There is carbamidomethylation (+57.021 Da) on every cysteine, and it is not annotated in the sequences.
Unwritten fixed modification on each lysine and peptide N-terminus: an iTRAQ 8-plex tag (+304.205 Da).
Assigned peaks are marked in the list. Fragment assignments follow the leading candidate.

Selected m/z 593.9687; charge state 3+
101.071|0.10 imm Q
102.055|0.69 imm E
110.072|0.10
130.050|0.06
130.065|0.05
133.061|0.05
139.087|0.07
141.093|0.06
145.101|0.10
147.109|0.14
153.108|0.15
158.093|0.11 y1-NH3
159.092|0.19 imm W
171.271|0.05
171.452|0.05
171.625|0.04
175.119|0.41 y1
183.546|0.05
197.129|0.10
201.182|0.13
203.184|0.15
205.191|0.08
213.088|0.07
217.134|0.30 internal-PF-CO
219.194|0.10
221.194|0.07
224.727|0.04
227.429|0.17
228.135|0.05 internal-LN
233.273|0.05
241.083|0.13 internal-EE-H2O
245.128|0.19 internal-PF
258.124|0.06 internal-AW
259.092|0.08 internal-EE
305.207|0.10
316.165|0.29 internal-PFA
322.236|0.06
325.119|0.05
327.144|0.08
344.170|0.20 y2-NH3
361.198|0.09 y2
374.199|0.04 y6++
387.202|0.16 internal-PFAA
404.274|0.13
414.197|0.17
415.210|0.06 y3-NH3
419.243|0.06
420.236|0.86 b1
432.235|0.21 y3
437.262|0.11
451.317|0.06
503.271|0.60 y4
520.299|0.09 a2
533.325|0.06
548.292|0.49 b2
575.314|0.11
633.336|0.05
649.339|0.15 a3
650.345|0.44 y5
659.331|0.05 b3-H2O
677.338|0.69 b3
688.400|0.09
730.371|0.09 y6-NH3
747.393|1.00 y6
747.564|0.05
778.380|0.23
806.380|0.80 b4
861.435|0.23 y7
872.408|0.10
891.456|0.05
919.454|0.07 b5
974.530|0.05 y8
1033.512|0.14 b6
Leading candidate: DQEELNPFAAWR, probability 0.99
Chemical formula: C73[13C]7H118N21[15N]O24 | Matched intensity: 72% | Measured neutral mass: 1778.884 Da | Order not fixed by the main ion series: none

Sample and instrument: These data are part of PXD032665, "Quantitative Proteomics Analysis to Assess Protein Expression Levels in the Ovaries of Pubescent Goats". organism=Capra hircus. Conditions of this sample: strain: Anhui white goat; material: ovary; itraq mix: prepubertal and pubertal ovaries. The enzyme used for digestion was trypsin. Instrument: Q Exactive HF.